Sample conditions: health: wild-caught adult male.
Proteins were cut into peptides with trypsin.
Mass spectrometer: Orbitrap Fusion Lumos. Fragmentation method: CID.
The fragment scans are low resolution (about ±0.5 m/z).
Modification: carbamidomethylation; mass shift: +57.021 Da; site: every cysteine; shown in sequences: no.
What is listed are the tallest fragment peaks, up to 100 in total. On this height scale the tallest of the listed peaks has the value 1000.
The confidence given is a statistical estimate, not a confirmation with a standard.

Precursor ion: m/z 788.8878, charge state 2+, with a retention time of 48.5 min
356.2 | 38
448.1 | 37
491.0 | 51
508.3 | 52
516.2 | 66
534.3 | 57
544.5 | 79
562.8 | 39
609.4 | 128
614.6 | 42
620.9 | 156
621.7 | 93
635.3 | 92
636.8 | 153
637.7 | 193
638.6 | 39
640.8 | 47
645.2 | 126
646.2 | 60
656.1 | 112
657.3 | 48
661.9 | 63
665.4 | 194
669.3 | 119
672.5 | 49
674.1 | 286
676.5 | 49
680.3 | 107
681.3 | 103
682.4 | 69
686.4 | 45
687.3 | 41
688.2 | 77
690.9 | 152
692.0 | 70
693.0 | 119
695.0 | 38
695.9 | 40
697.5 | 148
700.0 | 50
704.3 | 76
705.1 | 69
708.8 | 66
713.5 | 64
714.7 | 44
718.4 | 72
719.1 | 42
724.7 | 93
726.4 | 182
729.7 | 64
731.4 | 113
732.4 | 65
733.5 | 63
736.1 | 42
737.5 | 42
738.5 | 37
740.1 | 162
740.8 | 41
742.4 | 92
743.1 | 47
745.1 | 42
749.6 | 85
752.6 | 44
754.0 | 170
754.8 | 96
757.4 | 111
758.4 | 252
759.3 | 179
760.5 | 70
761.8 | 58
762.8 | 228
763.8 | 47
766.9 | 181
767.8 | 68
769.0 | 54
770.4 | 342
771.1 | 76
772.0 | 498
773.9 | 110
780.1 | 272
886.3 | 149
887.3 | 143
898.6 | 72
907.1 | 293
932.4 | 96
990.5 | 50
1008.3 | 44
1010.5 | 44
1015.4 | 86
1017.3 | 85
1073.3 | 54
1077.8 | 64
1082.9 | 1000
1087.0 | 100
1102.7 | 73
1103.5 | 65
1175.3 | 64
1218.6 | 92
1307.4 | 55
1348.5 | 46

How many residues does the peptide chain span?
Residue count: 13.

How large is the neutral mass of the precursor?
Computed: 1575.761 Da. Method: (m/z − 1.00728) × 2.

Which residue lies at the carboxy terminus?
Arginine [R].

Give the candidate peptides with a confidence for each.
TEEDSEKIEIVER [99%]

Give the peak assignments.
516.2 y4, 609.4 y10^2+, 645.2 y5, 646.2 y5 isotope, 690.9 b6, 692.0 b6 isotope, 758.4 y6, 780.1 prec-H2O^2+, 886.3 y7, 932.4 b8, 1015.4 y8

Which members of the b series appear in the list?
b6 and b8.

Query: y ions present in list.
y4, y5, y6, y7, y8 and y10.

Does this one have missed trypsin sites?
Yes, 1: after K7.